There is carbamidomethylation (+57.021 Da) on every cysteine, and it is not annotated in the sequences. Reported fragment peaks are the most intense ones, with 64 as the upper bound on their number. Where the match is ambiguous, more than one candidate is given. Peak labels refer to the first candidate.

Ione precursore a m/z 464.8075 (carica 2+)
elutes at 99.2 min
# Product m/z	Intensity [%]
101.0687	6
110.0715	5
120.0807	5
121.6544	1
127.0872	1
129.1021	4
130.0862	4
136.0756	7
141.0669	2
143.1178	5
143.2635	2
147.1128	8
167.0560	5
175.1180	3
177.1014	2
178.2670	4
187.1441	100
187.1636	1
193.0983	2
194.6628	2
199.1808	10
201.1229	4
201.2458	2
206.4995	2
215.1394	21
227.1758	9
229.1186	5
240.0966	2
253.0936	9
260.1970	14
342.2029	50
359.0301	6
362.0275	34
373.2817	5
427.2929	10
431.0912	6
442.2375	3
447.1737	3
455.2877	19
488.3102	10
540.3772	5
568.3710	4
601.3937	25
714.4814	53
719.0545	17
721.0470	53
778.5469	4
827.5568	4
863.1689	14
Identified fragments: 129.1021 = y1-H2O; 130.0862 = y1-NH3; 147.1128 = y1; 187.1441 = a2; 199.1808 = IL-CO internal; 201.1229 = LD-CO internal; 215.1394 = b2; 227.1758 = IL internal; 229.1186 = LD internal; 260.1970 = y2; 342.2029 = LLD internal; 373.2817 = y3; 455.2877 = ILLD internal; 488.3102 = y4; 601.3937 = y5; 714.4814 = y6; 827.5568 = y7
Proposed sequence: TILLDLIK
Reliability: very high
PTMs: none
Calculated monoisotopic mass: 927.6005 Da
Backbone bonds with an ion: 7 of 7
Protein: Uncharacterized protein (g.9229, A0A1B6FBX7)
Precursor neutral mass: 927.600 Da
Residues the ladder does not order: none

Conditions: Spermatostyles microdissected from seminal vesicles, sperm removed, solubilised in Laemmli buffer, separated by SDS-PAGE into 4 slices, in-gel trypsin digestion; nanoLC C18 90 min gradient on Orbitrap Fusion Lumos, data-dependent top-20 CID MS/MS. Recorded for this sample: organism: Cuerna striata; material: spermatostyles (pooled from several males); extract: SDS-PAGE gel slice, in-gel tryptic digest; fraction: gel slice 3. Digested with trypsin. MS used: Orbitrap Fusion Lumos.